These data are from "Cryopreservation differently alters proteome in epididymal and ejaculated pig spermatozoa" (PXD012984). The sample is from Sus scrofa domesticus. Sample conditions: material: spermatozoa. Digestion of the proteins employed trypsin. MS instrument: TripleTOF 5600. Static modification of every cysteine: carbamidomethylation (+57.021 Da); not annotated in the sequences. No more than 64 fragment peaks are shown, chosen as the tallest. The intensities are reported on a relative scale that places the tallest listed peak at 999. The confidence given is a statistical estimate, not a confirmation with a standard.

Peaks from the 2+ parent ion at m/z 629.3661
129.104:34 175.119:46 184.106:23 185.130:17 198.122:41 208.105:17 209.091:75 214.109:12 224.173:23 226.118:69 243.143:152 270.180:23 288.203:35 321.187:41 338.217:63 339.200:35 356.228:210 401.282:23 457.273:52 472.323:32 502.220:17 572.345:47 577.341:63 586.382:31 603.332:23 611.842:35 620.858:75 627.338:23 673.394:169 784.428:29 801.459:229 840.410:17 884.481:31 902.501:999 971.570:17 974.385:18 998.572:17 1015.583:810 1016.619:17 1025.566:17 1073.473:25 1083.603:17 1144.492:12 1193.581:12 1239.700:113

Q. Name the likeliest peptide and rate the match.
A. NKLTQSNAILR (confident)

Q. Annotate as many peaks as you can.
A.
175.119  y1
226.118  b2-NH3
243.143  b2
288.203  y2
338.217  b3-H2O
339.200  b3-NH3
356.228  b3
401.282  y3
457.273  b4
472.323  y4
572.345  y10^2
620.858  precursor-NH3^2
673.394  y6
784.428  y7-NH3
801.459  y7
840.410  b8-NH3
884.481  y8-H2O
902.501  y8
998.572  y9-NH3
1015.583  y9
1083.603  b10